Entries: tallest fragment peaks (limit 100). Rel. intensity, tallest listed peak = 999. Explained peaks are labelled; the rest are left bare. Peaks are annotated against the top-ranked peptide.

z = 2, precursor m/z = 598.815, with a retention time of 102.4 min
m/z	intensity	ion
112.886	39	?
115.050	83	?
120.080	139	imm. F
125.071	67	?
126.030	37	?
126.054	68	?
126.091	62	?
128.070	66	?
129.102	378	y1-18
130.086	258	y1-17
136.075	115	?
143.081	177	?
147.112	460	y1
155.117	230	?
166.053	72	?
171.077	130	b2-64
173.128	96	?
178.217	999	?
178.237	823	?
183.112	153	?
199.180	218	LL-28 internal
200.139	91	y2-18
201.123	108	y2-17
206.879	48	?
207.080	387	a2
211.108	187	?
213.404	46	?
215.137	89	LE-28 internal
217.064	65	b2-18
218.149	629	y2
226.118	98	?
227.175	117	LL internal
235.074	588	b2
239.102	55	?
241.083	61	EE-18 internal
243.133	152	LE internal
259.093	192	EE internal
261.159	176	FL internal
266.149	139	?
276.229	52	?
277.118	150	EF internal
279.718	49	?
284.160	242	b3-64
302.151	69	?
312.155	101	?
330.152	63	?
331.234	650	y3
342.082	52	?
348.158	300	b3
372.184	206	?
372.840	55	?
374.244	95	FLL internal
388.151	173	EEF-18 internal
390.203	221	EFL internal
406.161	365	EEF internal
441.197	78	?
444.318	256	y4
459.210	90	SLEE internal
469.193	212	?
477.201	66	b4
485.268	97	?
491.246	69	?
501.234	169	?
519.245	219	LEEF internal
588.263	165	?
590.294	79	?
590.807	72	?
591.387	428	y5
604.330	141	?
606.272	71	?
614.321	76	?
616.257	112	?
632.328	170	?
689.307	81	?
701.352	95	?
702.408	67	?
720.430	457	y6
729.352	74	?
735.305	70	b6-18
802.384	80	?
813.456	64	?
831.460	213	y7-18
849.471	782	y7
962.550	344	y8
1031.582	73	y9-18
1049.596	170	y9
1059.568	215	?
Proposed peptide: M[Oxidation]SLEEFLLAK, 0.99
Monoisotopic mass: 1195.6159 Da
Cleavages seen: 9 of 9
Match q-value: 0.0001
Measured neutral mass: 1195.615 Da
Stretches of unproven order: none

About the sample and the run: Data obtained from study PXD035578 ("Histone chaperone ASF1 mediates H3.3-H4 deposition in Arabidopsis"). The sample material stems from Arabidopsis thaliana. The sample: strain: Col-0; method: IP-MS, 140 min gradient, Orbitrap. Cleaved with trypsin. For these spectra the fragmentation method was HCD.